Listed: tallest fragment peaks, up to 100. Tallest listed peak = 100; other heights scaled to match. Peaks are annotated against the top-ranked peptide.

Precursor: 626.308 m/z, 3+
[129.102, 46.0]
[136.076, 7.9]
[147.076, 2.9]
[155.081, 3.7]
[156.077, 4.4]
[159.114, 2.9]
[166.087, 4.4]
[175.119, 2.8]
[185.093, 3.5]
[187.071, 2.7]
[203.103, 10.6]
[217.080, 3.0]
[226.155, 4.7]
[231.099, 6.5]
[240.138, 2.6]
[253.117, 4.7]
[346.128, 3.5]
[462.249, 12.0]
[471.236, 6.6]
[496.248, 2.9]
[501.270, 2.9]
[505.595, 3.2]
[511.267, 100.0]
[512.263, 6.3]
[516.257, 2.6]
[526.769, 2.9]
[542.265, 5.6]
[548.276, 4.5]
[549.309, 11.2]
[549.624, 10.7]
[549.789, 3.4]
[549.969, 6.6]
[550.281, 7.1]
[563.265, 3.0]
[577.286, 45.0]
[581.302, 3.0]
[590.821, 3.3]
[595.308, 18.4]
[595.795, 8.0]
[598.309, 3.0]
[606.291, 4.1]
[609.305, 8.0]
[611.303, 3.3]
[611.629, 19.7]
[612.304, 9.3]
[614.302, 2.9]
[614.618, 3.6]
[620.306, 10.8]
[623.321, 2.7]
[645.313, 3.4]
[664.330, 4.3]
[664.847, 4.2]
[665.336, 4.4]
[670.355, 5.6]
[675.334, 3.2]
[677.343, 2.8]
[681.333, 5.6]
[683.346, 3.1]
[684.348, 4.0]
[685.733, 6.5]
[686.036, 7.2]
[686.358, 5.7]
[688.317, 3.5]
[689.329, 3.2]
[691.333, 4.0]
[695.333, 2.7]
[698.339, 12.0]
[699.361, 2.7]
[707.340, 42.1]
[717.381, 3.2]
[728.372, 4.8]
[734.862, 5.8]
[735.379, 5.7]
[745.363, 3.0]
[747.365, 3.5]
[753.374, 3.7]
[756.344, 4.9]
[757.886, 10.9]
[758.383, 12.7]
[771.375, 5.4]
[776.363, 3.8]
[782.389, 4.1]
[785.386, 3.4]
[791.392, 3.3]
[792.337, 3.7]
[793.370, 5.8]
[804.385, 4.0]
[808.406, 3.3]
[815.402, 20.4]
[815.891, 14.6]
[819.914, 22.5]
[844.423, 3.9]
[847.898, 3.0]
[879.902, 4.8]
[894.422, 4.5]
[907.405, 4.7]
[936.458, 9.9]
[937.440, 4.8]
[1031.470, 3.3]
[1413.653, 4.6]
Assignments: 166.087 -> y1, 203.103 -> a2, 231.099 -> b2, 253.117 -> y2, 346.128 -> b3, 471.236 -> b7++, 496.248 -> y4, 511.267 -> y13+++, 548.276 -> b9++, 595.308 -> y11++, 606.291 -> y5-H2O, 620.306 -> p-H2O+++, 664.847 -> y12-NH3++, 681.333 -> y6, 688.317 -> b5, 691.333 -> b12++, 734.862 -> b13++, 757.886 -> y13-NH3++, 758.383 -> y13-NH3++ iso1, 782.389 -> y7, 804.385 -> b14-NH3++, 815.402 -> y14-NH3++, 847.898 -> b15-NH3++, 879.902 -> y15-NH3++, 936.458 -> y9
Peptide: TEDWRPRPGTGQSRSF
How sure: 99%
Monoisotopic mass: 1875.8976 Da | Share of listed intensity explained: 35% | Bonds covered: 10 of 15 | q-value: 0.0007 | Measured neutral mass: 1875.902 Da | Stretches of unproven order: T1-E2, W4-R5, P6-R7, P8-G9, G11-Q12

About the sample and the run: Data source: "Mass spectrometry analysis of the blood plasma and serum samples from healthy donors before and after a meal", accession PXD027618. Taxonomy: Homo sapiens. Recorded for this sample: material: blood serum; clinical group: healthy; extract: endogenous peptides (below 10 kDa ultrafiltrate, C18 desalted). Was there a digestion step? No, the peptides were measured without protease treatment. MS used: Q Exactive HF.